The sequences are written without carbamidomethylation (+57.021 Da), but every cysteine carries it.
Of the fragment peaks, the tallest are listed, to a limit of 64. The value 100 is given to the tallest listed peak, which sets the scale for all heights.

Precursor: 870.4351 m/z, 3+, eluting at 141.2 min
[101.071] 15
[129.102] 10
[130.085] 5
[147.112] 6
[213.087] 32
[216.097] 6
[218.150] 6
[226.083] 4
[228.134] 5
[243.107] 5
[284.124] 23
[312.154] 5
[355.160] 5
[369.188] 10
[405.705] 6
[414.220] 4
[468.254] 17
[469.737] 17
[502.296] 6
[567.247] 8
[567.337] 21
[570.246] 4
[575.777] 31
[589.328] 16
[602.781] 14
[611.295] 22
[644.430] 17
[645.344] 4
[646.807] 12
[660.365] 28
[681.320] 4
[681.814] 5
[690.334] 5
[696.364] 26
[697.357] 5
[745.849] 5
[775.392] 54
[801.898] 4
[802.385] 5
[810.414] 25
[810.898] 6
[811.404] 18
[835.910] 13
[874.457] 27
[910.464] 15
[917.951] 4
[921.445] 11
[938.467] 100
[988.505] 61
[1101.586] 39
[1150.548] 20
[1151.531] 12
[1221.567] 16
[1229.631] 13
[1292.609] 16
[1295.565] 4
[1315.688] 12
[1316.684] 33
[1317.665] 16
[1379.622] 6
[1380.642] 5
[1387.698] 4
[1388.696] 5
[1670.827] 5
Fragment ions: 147.112 y1 +K, 218.150 y2 +A, 502.296 y5 +GNL, 589.328 y6 +S, 660.365 y7 +A, 775.392 y8 +D, 874.457 y9 +V, 988.505 y10 +N, 1101.586 y11 +L, 1229.631 y12 +Q, 1316.684 y13 +S, 1387.698 y14 +A, 1670.827 y17 +PDA, 835.910 y17^2, 369.188 b3 +RPD, 468.254 b4 +V, 696.364 b6 +VE, 810.414 b7 +N, 405.705 b7^2, 938.467 b8 +Q, 469.737 b8^2, 1150.548 b10 +PD, 575.777 b10^2, 1221.567 b11 +A, 611.295 b11^2, 1292.609 b12 +A, 646.807 b12^2, 690.334 b13^2 +S, 810.898 b15^2 +QL, 129.102 y1-H2O, 130.085 y1-NH3, 921.445 b8-NH3, 602.781 b11-NH3^2, 681.320 b13-H2O^2, 681.814 b13-NH3^2, 745.849 b14-NH3^2, 801.898 b15-H2O^2, 802.385 b15-NH3^2, 213.087 int PD, 216.097 int SQ, 228.134 int LN, 243.107 int NQ, 284.124 int PDA, 312.154 int PDV, 355.160 int PDAA, 570.246 int PDAASQ, 101.071 Imm-Q, 811.404 b15^2 M+1, 1388.696 y14 M+1
Matches:
1. RPDVVENQPDAASQLNVDASGNLAK selected as M+1, 90%
Mods: none; Monoisotopic mass: 2607.2889 Da; Explained intensity: 86%; Bond coverage: 18 of 24; Residues whose order the peaks leave open: R1-D3, V5-E6, P9-D10, G21-L23

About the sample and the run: Taxonomy: Homo sapiens. Tryptic peptide digest (20 ug), online 2D-RP/RPLC with first-dimension fractions concatenated or not, 10 fractions alternating between two trap/analytical columns, 360 min gradients, Q Exactive LC-MS/MS. Sample details: fraction: 10. Protease for the digest: trypsin. The peptide ions were fragmented by HCD.